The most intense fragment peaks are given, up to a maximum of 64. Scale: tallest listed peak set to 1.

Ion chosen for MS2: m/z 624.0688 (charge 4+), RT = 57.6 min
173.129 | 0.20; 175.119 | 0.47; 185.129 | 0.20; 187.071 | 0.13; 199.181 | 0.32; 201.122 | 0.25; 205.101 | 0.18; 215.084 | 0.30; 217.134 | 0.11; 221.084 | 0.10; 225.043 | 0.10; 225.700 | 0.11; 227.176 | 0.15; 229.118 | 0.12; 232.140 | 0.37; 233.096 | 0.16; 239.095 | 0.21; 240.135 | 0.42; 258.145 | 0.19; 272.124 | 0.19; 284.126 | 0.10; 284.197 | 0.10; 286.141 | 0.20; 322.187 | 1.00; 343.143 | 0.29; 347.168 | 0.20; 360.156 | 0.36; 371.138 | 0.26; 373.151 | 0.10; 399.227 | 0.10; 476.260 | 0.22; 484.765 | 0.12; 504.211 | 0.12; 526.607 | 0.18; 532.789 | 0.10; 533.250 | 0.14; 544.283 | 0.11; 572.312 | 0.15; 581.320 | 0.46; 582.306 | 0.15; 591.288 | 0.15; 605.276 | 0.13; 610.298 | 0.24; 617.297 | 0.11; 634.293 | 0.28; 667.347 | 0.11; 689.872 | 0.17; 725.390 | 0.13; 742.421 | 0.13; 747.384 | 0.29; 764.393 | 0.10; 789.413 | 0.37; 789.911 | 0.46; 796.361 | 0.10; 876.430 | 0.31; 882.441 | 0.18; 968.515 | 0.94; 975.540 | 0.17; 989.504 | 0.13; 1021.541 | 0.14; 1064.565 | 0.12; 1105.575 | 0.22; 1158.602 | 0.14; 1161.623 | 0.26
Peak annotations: 175.12 (y(1) +R); 347.17 (y(3) +GD); 572.31 (y(5) +PK); 742.42 (y(7) +VA); 968.52 (y(9) +PE); 484.77 (y(9) 2+); 1105.58 (y(10) +H); 667.35 (y(12) 2+ +DI); 789.41 (y(14) 2+ +PF); 526.61 (y(14) 3+); 882.44 (y(16) 2+ +GE); 233.10 (b(2) +MT); 504.21 (b(5) +VGD); 617.30 (b(6) +I); 725.39 (y(7)-NH3); 544.28 (y(10)-H2O 2+); 215.08 (b(2)-H2O); 205.10 (a(2)); 240.14 (TVG-H2O internal); 258.15 (TVG internal); 272.12 (VGD internal); 284.13 (GEP internal); 284.20 (IIG internal); 286.14 (GDI internal); 360.16 (PFD internal); 399.23 (GDII internal); 610.30 (PFDIH internal); 789.91 (y(14) 2+ isotope)
Candidates:
- MTVGDIIGEPFDIHPEVAPKGDR, very high
Chemical formula: C110H173N29O35S
Theoretical neutral mass: 2492.2370 Da
Backbone bonds with an ion: 12 of 22
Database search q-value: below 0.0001
Protein match: Dipeptide ABC transporter ATP-binding protein (OGH68_23890, A0ABY6IE24)
Taxon: Streptomyces peucetius
Precursor neutral mass: 2492.246 Da

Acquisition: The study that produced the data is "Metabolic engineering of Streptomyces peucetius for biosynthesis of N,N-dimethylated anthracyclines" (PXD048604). Sampled organism(s): Streptomyces peucetius subsp. caesius. Proteolysis was carried out with trypsin. Instrument used: Q Exactive HF. Fragmentation used: HCD.